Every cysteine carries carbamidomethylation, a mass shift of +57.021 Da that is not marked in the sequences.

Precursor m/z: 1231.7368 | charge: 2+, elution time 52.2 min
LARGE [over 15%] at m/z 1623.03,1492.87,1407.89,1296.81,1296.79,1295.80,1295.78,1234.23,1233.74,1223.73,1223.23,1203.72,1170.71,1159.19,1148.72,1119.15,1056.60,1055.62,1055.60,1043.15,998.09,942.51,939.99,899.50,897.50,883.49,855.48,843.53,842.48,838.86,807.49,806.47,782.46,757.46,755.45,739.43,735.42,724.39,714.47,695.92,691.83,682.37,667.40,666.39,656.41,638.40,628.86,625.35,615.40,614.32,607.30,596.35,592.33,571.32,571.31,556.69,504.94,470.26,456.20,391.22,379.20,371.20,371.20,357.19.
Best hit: LLSGVTIASGGVLPNIQQVLLKK(+114.04) - favoured; alternatively LLSGVTIASGGVLPNIQQVLLK(+114.04)K - outside chance
Protein match: Histone H2A (P40279) | Residues: 111-133
Fragment assignments, assuming the first:
b4 371.20
b5 470.26
b6 571.31
y4 615.40
a7 656.41
b7-H2O 666.39
y5 714.47
b8 755.45
y13++ 782.46
y6 or b9 842.48
b10 899.50
b12 1055.60
y21++ 1119.15
y11 1407.89
b16 1492.87

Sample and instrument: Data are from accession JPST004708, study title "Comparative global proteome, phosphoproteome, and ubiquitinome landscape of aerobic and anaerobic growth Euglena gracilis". Sample source (organism): Euglena gracilis. Sample conditions: strain: NIES-48; material: cells; treatment: aerobic; medium: nitrogen-free modified Cramer-Myers medium pH 3.5; extract: K-epsilon-GG ubiquitin remnant peptide enrichment; method: timsTOF HT, 60 min gradient, DDA. The proteins had been digested by trypsin. Fragment masses are of low resolution, good to about 0.5 m/z.